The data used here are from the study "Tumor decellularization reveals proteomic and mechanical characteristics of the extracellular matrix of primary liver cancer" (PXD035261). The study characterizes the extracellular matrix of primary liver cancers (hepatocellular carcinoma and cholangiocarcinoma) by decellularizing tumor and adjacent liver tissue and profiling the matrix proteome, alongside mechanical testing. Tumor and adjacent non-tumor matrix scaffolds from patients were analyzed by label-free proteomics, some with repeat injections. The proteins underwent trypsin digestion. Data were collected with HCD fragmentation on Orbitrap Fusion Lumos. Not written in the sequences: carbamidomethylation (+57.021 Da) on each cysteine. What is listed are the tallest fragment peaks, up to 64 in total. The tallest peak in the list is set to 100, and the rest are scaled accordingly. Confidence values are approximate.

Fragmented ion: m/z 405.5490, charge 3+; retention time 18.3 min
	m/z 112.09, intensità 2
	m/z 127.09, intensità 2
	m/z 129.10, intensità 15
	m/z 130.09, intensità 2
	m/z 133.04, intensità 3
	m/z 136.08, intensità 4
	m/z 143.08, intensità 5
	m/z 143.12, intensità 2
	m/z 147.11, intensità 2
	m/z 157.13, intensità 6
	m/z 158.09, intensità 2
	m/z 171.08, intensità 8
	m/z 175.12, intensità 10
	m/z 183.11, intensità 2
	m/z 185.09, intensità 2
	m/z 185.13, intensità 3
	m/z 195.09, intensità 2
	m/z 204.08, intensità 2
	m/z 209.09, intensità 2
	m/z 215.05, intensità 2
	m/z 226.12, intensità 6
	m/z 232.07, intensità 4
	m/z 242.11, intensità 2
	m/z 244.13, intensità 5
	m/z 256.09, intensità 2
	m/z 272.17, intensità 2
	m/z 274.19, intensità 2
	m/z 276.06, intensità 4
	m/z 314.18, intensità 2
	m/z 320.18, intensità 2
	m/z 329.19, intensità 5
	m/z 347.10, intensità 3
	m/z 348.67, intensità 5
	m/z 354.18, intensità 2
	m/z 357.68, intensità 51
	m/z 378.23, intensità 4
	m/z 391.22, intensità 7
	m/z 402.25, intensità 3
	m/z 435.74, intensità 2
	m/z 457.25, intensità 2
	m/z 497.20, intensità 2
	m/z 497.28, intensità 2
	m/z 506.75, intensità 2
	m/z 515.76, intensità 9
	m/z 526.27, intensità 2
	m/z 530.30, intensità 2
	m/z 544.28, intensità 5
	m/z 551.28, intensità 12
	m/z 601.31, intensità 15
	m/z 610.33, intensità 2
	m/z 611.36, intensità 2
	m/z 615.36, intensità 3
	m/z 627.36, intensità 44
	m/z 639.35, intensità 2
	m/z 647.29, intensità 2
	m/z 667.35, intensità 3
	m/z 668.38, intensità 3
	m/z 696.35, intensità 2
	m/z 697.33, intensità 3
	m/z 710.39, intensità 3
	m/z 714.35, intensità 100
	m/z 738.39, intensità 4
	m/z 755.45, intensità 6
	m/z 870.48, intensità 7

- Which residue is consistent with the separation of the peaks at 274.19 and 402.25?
  Taking the difference yields 128.06, in agreement with glutamine (Q), residue mass 128.06.

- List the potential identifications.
  1) IACDKPQQVR (secure)

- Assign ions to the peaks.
  y1+ +R 175.12 | y2+ +V 274.19 | y3+ +Q 402.25 | y4+ +Q 530.30 | y5+ +P 627.36 | y5++ 314.18 | y6+ +K 755.45 | y6++ 378.23 | y7+ +D 870.48 | y7++ 435.74 | y8++ +C 515.76 | y9++ +A 551.28 | b2+ +IA 185.13 | y1-NH3+ 158.09 | y5-NH3+ 610.33 | y8-H2O++ 506.75 | a2+ 157.13 | internal-ACD 347.10 | internal-PQQ 354.18 | immonium R-NH3 112.09 | immonium C(cam) 133.04

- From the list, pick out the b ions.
  b2.

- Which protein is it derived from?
  Collagen alpha-2(VI) chain (COL6A2, P12110), residues 775 to 784.